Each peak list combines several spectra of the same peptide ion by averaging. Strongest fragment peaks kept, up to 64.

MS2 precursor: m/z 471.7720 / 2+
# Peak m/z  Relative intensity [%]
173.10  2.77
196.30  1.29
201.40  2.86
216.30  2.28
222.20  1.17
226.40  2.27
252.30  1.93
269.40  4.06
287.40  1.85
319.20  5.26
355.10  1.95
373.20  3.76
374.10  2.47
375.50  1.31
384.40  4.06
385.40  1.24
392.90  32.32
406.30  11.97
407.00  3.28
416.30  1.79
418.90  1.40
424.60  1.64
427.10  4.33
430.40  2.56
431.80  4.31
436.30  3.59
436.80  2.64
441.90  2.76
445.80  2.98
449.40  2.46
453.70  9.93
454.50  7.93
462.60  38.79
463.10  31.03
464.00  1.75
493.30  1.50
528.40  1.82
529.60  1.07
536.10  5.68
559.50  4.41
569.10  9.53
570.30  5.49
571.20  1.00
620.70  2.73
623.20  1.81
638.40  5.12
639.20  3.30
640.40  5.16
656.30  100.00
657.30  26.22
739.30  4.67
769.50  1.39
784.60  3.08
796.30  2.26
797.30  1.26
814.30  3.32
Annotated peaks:
  656.30 y7
  392.90 y8++
  436.30 y9++
  569.10 b6
  739.30 b8
  796.30 b9
  462.60 parent-H2O++
  657.30 y7 isotope
  797.30 b9 isotope
Top hit: ASKPGQGLGK
Confidence: 99%
Calculated monoisotopic mass: 941.5294 Da
Bond coverage: 6 of 9
From protein: 2,4-dienoyl-CoA reductase [(2E)-enoyl-CoA-producing] (fadH, P42593)
Location: 565-574
Order not fixed by the main ion series: P4-Q6, G7-L8

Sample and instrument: Source species: Escherichia coli. Frag. method: CID. Fragment masses are of low resolution, good to about 0.5 m/z.